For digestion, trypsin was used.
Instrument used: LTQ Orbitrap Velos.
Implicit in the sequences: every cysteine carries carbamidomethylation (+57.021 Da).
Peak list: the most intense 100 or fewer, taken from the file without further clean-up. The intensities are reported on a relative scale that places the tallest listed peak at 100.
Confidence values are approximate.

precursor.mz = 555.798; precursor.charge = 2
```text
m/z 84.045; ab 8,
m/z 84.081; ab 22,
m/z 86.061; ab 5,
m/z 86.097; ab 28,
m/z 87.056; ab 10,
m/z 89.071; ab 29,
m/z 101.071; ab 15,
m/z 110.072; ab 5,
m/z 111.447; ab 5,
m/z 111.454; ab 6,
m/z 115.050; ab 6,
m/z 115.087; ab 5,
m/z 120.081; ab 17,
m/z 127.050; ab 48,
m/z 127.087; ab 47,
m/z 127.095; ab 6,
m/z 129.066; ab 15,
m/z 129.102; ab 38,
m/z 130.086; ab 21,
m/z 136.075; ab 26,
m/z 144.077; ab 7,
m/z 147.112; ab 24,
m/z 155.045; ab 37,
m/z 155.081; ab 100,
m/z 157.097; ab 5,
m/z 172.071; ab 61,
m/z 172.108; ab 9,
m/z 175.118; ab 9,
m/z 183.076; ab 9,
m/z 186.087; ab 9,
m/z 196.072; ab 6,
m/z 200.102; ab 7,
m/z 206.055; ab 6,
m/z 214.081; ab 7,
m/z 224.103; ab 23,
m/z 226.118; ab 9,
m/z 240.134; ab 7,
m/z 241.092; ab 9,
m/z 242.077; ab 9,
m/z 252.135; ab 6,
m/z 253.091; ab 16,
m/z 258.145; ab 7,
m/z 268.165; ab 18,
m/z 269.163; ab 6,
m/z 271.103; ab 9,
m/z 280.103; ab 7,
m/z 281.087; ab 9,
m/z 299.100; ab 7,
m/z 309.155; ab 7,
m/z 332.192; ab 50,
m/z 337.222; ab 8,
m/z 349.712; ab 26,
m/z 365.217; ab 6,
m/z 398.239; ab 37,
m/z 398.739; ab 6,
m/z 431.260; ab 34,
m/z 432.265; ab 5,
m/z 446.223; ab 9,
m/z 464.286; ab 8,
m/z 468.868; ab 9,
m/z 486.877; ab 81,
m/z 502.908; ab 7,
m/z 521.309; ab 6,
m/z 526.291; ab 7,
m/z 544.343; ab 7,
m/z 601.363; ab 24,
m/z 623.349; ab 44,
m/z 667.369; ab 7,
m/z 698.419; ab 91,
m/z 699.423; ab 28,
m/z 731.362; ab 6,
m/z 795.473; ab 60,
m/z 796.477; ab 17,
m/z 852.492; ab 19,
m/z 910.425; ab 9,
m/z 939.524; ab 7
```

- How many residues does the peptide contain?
  Peptide length = 12 residues.

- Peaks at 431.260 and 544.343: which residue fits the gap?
  The interval measures 113.083 and matches leucine or isoleucine (L/I), residue mass 113.084.

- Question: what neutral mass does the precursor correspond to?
  1109.581 Da, from (m/z − 1.00728) × 2.

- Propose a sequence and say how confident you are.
    GNSGPPGIVGQK: 99%

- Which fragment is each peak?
  y1 147.112 | y3 332.192 | y4 431.260 | y5 544.343 | y6 601.363 | y7 698.419 | y7^2+ 349.712 | y8 795.473 | y8^2+ 398.239 | y9 852.492 | y10 939.524 | b2 172.071 | y1-18 129.102 | y1-17 130.086 | y2-17 258.145 | b2-17 155.045 | b3-18 241.092 | b3-17 242.077 | b4-17 299.100 | a2 144.077 | GP-28 internal 127.087 | GP internal 155.081 | VG internal 157.097 | GQ internal 186.087 | GPP internal 252.135 | PGI internal 268.165 | GPPG internal 309.155 | PPGI internal 365.217 | PPGIV internal 464.286 | PPGIVG internal 521.309 | imm. Q-17 84.045 | imm. K-17 84.081 | imm. L/I 86.097 | imm. N 87.056 | imm. Q 101.071 | y8^2+ isotope 398.739 | y4 isotope 432.265 | y7 isotope 699.423 | y8 isotope 796.477

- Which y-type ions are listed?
  y1, y3, y4, y5, y6, y7, y8, y9 and y10.

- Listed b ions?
  b2.

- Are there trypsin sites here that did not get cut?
  The peptide contains none.